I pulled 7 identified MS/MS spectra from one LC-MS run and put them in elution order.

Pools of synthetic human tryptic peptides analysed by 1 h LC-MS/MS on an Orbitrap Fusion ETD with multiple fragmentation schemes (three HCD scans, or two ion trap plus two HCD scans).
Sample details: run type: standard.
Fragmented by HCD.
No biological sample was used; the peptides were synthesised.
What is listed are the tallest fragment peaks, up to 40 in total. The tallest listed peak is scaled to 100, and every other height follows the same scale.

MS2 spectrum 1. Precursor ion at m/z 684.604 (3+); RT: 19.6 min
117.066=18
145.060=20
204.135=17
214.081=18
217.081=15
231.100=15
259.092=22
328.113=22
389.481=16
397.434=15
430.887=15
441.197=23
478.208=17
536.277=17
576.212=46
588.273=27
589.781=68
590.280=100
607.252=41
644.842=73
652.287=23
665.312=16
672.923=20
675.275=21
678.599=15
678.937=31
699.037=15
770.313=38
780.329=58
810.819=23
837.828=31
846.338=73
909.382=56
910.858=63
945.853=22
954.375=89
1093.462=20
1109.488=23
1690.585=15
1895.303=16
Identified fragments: y2 204.135 | y4 478.208 | y5 607.252 | y6 770.313 | y12^2 810.819 | y13^2 846.338 | y14^2 910.858 | y15^2 954.375 | b2 145.060 | b6 588.273 | y13-NH3^2 837.828 | y15-NH3^2 945.853 | b3-H2O 214.081 | b10-NH3^2 576.212 | a2 117.066 | p-H2O^3 678.599 | SE internal 217.081 | p-H2O^3 isotope 678.937
Possible peptides:
#1 GSSEARPYC[Carbamidomethyl]C[Carbamidomethyl]NYENC[Carbamidomethyl]GK (confidence 0.99)
Neutral mass: 2050.790 Da

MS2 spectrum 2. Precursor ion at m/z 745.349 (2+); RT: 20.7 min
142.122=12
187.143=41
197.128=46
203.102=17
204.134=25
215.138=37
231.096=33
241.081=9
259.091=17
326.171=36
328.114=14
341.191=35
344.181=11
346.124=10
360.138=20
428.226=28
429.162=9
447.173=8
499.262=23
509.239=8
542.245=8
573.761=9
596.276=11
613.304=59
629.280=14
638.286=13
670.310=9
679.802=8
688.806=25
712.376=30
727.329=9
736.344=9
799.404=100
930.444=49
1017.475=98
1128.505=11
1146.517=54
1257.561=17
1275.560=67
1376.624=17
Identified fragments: y2 204.134 | y3 341.191 | y4 428.226 | y5 499.262 | y6 613.304 | y7 712.376 | y8 799.404 | y9 930.444 | y10 1017.475 | y10^2 509.239 | y11 1146.517 | y11^2 573.761 | y12 1275.560 | y12^2 638.286 | y13^2 688.806 | b2 215.138 | b3 344.181 | y6-NH3 596.276 | y11-H2O 1128.505 | y12-H2O^2 629.280 | y13-H2O^2 679.802 | b2-H2O 197.128 | b3-H2O 326.171 | b5-H2O 542.245 | a2 187.143 | p-H2O^2 736.344 | TE-CO internal 203.102 | TE internal 231.096 | EE-H2O internal 241.081 | EE internal 259.091 | EES-H2O internal 328.114 | EES internal 346.124 | TEE internal 360.138 | TEES internal 447.173
Possible peptides:
#1 ITEESMSVNASHGK (confidence 0.99)
Neutral mass: 1488.683 Da

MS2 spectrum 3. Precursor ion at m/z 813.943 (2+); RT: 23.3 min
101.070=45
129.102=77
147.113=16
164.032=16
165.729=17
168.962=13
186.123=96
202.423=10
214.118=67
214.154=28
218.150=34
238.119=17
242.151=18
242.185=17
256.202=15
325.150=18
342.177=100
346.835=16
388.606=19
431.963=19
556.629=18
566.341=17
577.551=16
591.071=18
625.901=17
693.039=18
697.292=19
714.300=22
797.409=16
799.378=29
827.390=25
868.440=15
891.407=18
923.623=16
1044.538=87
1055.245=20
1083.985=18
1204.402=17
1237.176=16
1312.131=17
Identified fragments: y1 147.113 | y2 218.150 | y11 1044.538 | b2 214.118 | b3 342.177 | y1-H2O 129.102 | b3-NH3 325.150 | b5-NH3 566.341 | a2 186.123 | GIA internal 242.151 | immonium Q 101.070
Possible peptides:
#1 NVQLKPGGTSQEGIAK (confidence 0.90)
Neutral mass: 1625.871 Da

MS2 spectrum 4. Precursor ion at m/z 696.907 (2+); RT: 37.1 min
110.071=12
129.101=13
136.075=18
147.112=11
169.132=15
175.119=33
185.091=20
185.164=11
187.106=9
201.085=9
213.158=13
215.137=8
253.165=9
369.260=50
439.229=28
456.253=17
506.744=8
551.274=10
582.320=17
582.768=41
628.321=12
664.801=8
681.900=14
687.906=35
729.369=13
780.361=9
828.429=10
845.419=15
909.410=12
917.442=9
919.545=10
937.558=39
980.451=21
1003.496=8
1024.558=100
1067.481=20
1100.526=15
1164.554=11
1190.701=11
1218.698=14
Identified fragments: y1 175.119 | y4 456.253 | y6 729.369 | y7 828.429 | y9 1024.558 | b2 213.158 | b3 369.260 | b8 937.558 | b11 1218.698 | y4-NH3 439.229 | y10-NH3^2 582.320 | b8-H2O 919.545 | a2 185.164 | a11 1190.701 | p-H2O^2 687.906 | SP internal 185.091
Possible peptides:
#1 VLRPVVWSPPSR (confidence 0.99)
Neutral mass: 1391.799 Da

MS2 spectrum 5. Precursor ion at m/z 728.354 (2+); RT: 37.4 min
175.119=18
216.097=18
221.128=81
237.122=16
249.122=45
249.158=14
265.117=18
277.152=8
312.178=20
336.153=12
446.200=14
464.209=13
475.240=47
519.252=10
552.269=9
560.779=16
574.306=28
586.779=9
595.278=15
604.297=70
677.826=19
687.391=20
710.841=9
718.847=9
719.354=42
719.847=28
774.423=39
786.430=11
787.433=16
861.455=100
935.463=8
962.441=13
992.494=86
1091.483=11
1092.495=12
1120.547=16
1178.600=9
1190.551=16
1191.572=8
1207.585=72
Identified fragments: y1 175.119 | y2 312.178 | y3 475.240 | y4 574.306 | y5 687.391 | y6 774.423 | y7 861.455 | y8 992.494 | y9 1120.547 | y9^2 560.779 | y10 1207.585 | y10^2 604.297 | y11^2 677.826 | b2 249.122 | b3 336.153 | b4 464.209 | y9-NH3^2 552.269 | y10-NH3 1190.551 | b4-H2O 446.200 | a2 221.128 | p-H2O^2 719.354 | p-NH3^2 719.847 | SQ internal 216.097
Possible peptides:
#1 TFSQMSSLVYHR (confidence 0.99)
Neutral mass: 1454.693 Da

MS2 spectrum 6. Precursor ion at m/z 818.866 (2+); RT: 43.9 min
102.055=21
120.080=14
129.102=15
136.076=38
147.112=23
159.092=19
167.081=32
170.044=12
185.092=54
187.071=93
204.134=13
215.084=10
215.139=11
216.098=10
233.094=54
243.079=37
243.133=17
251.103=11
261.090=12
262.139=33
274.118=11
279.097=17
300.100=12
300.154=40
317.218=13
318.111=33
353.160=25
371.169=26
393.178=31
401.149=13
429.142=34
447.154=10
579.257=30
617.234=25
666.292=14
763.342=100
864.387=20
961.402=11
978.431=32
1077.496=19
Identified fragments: y1 147.112 | y2 262.139 | y3 393.178 | y4 579.257 | y5 666.292 | y6 763.342 | y7 864.387 | y8 978.431 | y9 1077.496 | b2 261.090 | b3 318.111 | b4 447.154 | y1-H2O 129.102 | y8-NH3 961.402 | b2-H2O 243.079 | b3-H2O 300.100 | b4-H2O 429.142 | a1 102.055 | a2 233.094 | PS-H2O internal 167.081 | PS internal 185.092 | GE internal 187.071 | EL-CO internal 215.139 | NT internal 216.098 | EL internal 243.133 | SW internal 274.118 | GEL internal 300.154 | PSW-H2O internal 353.160 | PSW internal 371.169 | PSWMD internal 617.234 | immonium W 159.092
Possible peptides:
#1 EMGELVNTPSWMDK (confidence 0.99)
Neutral mass: 1635.717 Da

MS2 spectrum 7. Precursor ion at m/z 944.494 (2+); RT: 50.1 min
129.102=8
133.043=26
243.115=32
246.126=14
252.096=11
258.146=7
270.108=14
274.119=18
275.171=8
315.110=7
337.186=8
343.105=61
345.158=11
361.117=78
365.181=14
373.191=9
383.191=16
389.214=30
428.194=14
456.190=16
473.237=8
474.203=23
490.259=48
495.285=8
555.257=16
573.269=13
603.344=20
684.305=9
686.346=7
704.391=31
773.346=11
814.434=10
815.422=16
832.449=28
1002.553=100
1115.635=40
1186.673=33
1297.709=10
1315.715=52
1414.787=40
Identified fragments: y2 275.171 | y3 389.214 | y4 490.259 | y5 603.344 | y6 704.391 | y7 832.449 | y9 1002.553 | y10 1115.635 | y11 1186.673 | y12 1315.715 | y13 1414.787 | b3 361.117 | b4 474.203 | b5 573.269 | b7 773.346 | y1-H2O 129.102 | y2-NH3 258.146 | y4-NH3 473.237 | y7-H2O 814.434 | y7-NH3 815.422 | y12-H2O 1297.709 | b3-H2O 343.105 | b4-H2O 456.190 | b5-H2O 555.257 | b6-H2O 684.305 | C[Carbamidomethyl]I-CO internal 246.126 | C[Carbamidomethyl]I internal 274.119 | AC[Carbamidomethyl]I internal 345.158 | C[Carbamidomethyl]IV internal 373.191 | immonium C(cam) 133.043
Possible peptides:
#1 EAC[Carbamidomethyl]IVEALGIQTLTNQK (confidence 0.99)
Neutral mass: 1886.973 Da